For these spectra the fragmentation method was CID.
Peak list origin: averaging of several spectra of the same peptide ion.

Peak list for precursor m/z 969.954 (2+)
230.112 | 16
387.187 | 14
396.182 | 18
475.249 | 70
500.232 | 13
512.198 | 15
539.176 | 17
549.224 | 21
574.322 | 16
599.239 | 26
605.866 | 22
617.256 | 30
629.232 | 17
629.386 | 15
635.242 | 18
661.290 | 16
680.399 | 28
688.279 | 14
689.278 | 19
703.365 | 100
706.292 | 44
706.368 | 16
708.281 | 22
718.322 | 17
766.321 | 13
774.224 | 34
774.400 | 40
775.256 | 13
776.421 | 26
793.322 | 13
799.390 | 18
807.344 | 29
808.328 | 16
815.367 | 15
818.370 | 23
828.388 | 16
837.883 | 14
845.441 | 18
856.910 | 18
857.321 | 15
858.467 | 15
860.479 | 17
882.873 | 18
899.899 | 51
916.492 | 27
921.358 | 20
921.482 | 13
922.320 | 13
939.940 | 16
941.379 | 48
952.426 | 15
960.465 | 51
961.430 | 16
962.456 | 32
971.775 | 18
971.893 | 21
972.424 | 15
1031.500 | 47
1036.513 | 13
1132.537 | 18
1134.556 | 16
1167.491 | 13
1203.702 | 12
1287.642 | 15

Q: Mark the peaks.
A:
475.249,y_5
574.322,y_6
703.365,y_7
774.400,y_8
845.441,y_9
960.465,y_10
1031.500,y_11
1132.537,y_12
230.112,b_3
635.242,b_8
706.292,b_9
807.344,b_10
818.370,y_18-NH3++
617.256,b_8-H2O
688.279,b_9-H2O
961.430,parent-NH3++

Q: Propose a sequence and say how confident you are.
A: AASGSSSSATTADAAEVGVSGR
Assignment confidence: 99%